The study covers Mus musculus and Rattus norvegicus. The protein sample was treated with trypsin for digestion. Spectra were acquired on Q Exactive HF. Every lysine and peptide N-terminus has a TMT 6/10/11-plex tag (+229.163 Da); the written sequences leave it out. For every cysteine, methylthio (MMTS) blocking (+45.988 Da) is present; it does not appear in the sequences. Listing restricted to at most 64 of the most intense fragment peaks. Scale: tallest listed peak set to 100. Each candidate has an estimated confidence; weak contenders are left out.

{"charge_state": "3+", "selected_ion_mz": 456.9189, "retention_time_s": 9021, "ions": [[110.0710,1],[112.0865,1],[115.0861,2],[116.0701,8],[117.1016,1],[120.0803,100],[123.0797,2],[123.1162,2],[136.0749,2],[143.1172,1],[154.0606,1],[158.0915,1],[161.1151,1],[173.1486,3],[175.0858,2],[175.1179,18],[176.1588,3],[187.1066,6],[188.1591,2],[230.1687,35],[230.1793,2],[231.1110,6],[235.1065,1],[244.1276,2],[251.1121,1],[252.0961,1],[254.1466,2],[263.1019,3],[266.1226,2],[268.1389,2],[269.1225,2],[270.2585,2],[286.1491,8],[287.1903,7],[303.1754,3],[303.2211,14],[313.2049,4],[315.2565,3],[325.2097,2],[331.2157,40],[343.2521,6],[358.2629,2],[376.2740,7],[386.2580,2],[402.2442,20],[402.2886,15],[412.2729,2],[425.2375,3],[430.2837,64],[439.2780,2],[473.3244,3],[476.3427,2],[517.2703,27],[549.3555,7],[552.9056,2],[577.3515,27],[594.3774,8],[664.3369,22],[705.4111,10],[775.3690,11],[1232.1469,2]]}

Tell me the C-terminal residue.
Arginine, written R.

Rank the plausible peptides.
* TVFQFDVQR (confidence 99%)

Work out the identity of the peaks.
175.1179 = y1, 303.1754 = y2, 402.2442 = y3, 517.2703 = y4, 664.3369 = y5, 331.2157 = b1, 430.2837 = b2, 577.3515 = b3, 705.4111 = b4, 158.0915 = y1-NH3, 286.1491 = y2-NH3, 775.3690 = y6-NH3, 412.2729 = b2-H2O, 303.2211 = a1, 402.2886 = a2, 549.3555 = a3, 235.1065 = int FD-CO, 263.1019 = int FD, 112.0865 = Imm-R-NH3, 120.0803 = Imm-F, 230.1687 = cleaved tag

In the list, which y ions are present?
y1, y2, y3, y4 and y5.